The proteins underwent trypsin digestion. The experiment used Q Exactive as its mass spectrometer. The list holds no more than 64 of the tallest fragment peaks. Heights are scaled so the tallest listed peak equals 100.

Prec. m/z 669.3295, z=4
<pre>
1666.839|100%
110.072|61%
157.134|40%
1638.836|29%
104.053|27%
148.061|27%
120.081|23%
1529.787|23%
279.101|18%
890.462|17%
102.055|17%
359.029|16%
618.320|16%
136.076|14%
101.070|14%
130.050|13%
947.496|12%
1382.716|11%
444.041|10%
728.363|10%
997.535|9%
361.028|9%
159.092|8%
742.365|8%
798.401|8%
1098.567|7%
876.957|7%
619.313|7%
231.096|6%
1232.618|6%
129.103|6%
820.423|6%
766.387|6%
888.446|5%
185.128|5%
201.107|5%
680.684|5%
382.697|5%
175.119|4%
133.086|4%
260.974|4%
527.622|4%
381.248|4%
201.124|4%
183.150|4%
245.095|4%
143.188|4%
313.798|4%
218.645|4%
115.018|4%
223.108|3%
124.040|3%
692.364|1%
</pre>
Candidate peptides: {"AITLRPETDTHFFHIIM(ox)PMQME": "low, 55%", "AITLRPETDTHFFHIIMPM(ox)QME": "low, 40%"}
Explained peaks (first sequence): 101.070: immonium Q; 102.055: immonium E; 104.053: immonium M; 110.072: immonium H; 120.081: immonium F; 130.050: y1-H2O; 148.061: y1; 157.134: a2; 185.128: b2; 231.096: int(ET); 245.095: int(M(ox)P); 279.101: y2; 381.248: b4-H2O; 618.320: b11^2; 680.684: b17^3; 890.462: b15^2; 997.535: b9; 1098.567: b10; 1382.716: b12; 1529.787: b13; 1638.836: a14; 1666.839: b14